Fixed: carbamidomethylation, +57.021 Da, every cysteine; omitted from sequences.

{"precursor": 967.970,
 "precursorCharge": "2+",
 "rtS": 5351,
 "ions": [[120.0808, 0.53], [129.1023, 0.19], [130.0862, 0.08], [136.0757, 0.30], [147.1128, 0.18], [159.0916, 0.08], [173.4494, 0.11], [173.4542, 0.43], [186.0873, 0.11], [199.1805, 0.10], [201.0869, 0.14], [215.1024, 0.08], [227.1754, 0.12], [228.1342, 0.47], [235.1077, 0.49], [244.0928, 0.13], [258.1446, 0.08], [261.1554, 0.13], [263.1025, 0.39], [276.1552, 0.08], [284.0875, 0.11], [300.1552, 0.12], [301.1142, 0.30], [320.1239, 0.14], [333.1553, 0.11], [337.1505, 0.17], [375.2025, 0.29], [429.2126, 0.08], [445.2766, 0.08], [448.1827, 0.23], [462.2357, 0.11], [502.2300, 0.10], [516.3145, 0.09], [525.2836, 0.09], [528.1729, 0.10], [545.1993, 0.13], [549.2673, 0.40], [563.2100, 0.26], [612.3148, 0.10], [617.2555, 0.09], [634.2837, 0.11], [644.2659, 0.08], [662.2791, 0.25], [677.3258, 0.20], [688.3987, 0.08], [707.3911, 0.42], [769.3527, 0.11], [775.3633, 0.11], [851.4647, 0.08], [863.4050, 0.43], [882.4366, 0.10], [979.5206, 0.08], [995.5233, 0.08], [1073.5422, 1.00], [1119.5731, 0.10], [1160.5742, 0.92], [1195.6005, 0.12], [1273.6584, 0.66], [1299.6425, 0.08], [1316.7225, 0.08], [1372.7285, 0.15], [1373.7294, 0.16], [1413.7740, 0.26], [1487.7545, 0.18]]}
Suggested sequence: DFGQDVLSPIWQSWEK 0.99
Chemical formula: C90H127N21O27 | Theoretical neutral mass: 1933.9210 Da | Explained intensity: 65% | Bonds covered: 13 of 15 | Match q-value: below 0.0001 | Protein: Uncharacterized protein (SMUL_1065, A0AA86APJ4) | Precursor neutral mass: 1933.925 Da
Peak labels:
m/z 120.0808: Imm-F
m/z 129.1023: y1-H2O
m/z 130.0862: y1-NH3
m/z 147.1128: y1
m/z 159.0916: Imm-W
m/z 186.0873: int GQ
m/z 215.1024: int DV
m/z 235.1077: a2
m/z 244.0928: int QD
m/z 258.1446: y2-H2O
m/z 263.1025: b2
m/z 276.1552: y2
m/z 301.1142: int GQD
m/z 320.1239: b3
m/z 333.1553: int FGQ
m/z 448.1827: b4
m/z 462.2357: y3
m/z 525.2836: int PIWQ
m/z 545.1993: b5-H2O
m/z 549.2673: y4
m/z 563.2100: b5
m/z 612.3148: int PIWQS
m/z 634.2837: a6
m/z 644.2659: b6-H2O
m/z 662.2791: b6
m/z 677.3258: y5
m/z 775.3633: b7
m/z 863.4050: y6
m/z 1073.5422: y8
m/z 1160.5742: y9
m/z 1273.6584: y10
m/z 1372.7285: y11
m/z 1373.7294: y11 iso1
m/z 1487.7545: y12
Probably co-isolated: EAVFYGTGTTAGSNVFGFDGAYTAAAINK, 3+, precursor 967.47. Ions: b2 201.0869, y2 261.1554, b3 300.1552, y4 445.2766, y5 516.3145, y7 688.3987, y8 851.4647, y10 979.5206

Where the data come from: Species in the dataset: Sulfurospirillum multivorans and Sulfurospirillum cavolei NBRC 109482. Sample conditions: material: cells; extract: crude extract, short SDS gel cleanup. Protein digestion was performed with trypsin. MS instrument: Orbitrap Fusion | fragmentation: HCD.